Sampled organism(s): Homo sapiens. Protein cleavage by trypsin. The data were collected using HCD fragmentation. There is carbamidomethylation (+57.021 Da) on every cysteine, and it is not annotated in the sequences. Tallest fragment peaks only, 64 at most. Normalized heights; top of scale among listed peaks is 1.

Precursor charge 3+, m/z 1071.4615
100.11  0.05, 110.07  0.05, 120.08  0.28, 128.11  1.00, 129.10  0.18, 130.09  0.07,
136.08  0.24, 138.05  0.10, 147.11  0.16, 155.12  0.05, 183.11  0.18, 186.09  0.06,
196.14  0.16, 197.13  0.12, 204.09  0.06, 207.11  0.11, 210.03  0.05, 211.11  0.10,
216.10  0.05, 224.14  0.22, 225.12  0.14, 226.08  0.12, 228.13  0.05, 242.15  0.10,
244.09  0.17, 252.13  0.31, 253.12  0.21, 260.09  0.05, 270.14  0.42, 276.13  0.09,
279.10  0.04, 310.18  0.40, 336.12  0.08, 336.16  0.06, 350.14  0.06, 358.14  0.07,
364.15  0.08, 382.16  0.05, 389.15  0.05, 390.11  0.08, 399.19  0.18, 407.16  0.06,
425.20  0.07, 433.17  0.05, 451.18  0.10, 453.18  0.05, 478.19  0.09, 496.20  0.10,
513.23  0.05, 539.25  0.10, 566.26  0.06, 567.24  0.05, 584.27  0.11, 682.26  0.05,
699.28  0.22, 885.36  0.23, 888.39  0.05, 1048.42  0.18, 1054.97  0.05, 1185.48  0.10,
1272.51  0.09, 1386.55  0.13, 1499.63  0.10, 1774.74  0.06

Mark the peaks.
ion	m/z
y1+	147.11
y2+	310.18
y3+	425.20
y4+	539.25
y5+	699.28
y6+	885.36
y7+	1048.42
y8+	1185.48
y9+	1272.51
y10+	1386.55
y11+	1499.63
b2+	270.14
b3+	399.19
b4+	513.23
b5+	584.27
y1-H2O+	129.10
y1-NH3+	130.09
b2-H2O+	252.13
b2-NH3+	253.12
b3-NH3+	382.16
b4-NH3+	496.20
b5-H2O+	566.26
b5-NH3+	567.24
a1+	128.11
a2+	242.15
int. NA	186.09
int. NE-CO	216.10
int. NE-H2O	226.08
int. IN	228.13
int. NE	244.09
int. DGS	260.09
int. FQ	276.13
int. DY	279.10
int. DYG	336.12
int. SFD	350.14
int. NEN	358.14
int. CND	390.11
int. DGSF	407.16
imm. H	110.07
imm. F	120.08
imm. Y	136.08

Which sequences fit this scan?
(ac)-INENADGSFDYGLFQINSHYWCNDYK (secure)

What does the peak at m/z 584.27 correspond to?
You are looking at b5+ at m/z 584.27, which corresponds to the first 5 residues (INENA), charge 1+.

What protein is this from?
Lysozyme-like protein 6 (LYZL6, O75951), residues 62 to 87.